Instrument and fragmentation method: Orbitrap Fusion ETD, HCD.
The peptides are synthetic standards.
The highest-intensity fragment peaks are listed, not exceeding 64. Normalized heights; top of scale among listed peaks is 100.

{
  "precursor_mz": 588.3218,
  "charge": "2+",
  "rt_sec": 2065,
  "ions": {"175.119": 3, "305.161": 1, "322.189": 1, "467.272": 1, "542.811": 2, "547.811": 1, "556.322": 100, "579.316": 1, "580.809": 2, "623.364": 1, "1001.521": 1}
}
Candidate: (pyro)-QIRNM(ox)VIFR
Posterior probability: 0.90
Runners-up: none
Precursor mass error: +0.8 ppm
Share of listed intensity explained: 94%
Observed mass: 1174.629 Da
Peak assignments: {"556.322": "p-CH4SO^2", "175.119": "y1", "305.161": "y2-NH3", "579.316": "p-H2O^2", "322.189": "y2", "1001.521": "b8"}